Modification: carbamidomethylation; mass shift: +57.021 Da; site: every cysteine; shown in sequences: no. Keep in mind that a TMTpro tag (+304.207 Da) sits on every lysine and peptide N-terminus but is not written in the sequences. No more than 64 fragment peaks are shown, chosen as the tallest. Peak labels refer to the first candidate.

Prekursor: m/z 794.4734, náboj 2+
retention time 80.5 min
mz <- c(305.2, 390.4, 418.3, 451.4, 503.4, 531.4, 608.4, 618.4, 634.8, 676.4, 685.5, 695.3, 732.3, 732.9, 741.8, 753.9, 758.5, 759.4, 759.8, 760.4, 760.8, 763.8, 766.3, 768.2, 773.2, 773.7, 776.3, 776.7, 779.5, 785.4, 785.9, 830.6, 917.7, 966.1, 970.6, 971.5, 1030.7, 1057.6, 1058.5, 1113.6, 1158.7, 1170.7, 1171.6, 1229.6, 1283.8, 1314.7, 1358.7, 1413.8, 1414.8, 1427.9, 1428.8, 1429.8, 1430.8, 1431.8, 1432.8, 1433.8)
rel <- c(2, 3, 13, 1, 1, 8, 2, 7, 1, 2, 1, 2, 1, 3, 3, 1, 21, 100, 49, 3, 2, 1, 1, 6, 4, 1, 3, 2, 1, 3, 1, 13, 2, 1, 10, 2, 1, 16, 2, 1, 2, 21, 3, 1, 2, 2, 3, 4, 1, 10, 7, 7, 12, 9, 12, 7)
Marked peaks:
758.5 y7
970.6 y9 +PD
1057.6 y10 +S
1170.7 y11 +I
418.3 b1 +L
531.4 b2 +I
618.4 b3 +S
830.6 b5 +PD
1030.7 b7 +SL
1158.7 b8 +Q
1314.7 b10 +GV
1413.8 b11 +V
390.4 a1
785.4 precursor-H2O++
971.5 y9 M+1
1058.5 y10 M+1
1171.6 y11 M+1
1414.8 b11 M+1
Top hit: LISPDSLQGVVR, secure, 99%
PTMs: only the fixed ones
Mass error: +0.4 ppm
Explained intensity: 33%
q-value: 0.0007
From protein: DUF2470 domain-containing protein (KY5_7792, A0A291QLU8)
Residues: 163-174
Protein's organism: Streptomyces formicae
Observed mass: 1586.932 Da

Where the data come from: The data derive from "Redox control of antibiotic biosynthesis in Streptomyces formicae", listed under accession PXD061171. This one is from Streptomyces formicae. The sample: material: whole-cell biomass; medium: SFM agar; time: 5 days growth. Proteins were subjected to digestion with trypsin. Note that the data were acquired on Orbitrap Eclipse with CID fragmentation. Fragment m/z values are accurate only to about 0.5.